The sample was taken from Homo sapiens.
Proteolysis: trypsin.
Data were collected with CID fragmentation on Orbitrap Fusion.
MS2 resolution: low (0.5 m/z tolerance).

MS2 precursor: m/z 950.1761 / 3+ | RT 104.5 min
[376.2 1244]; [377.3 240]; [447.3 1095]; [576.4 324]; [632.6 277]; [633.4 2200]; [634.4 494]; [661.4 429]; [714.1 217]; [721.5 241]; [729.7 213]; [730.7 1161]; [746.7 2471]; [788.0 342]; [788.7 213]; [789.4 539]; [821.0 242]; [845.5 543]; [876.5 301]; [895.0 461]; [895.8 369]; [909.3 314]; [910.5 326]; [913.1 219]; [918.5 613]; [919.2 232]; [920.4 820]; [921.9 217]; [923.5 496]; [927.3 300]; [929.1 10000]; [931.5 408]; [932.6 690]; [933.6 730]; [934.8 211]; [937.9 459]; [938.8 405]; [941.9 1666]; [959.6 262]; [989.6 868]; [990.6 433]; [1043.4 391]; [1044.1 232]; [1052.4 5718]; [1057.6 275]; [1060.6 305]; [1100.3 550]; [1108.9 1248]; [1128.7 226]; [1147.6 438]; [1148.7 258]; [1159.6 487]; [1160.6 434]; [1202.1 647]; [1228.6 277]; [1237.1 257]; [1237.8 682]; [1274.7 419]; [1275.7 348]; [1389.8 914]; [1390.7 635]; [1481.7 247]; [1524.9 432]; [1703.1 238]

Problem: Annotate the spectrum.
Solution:
376.2,y1 +K[TMT6plex]
447.3,y2 +A
576.4,y3 +E
633.4,y4 +G
746.7,y5 +L
959.6,y7 +NV
1060.6,y8 +T
1147.6,y9 +S
730.7,y12++ +PSQ
661.4,b4
789.4,b5 +Q
876.5,b6 +S
989.6,b7 +L
1159.6,b8 +K[Acetyl]
1274.7,b9 +D
1389.8,b10 +D
895.0,b14++
1052.4,b17++ +TNV
1108.9,b18++ +L
1237.1,b21++ +GEA
377.3,y1 isotope
634.4,y4 isotope
990.6,b7 isotope
1148.7,y9 isotope
1160.6,b8 isotope
1390.7,b10 isotope

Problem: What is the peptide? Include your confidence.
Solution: [TMT6plex]-NGFIQSLK[Acetyl]DDPSQSTNVLGEAK[TMT6plex], almost certain

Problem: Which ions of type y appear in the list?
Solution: y1, y2, y3, y4, y5, y7, y8, y9 and y12.

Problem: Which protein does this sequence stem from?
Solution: Immunoglobulin G-binding protein A (spa, P38507, Staphylococcus aureus), residues 123 to 144.

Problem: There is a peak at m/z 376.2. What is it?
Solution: Ion: y1. m/z: 376.2. Corresponds to the last residue (K), charge 1+.

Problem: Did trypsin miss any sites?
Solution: Missed sites: 0.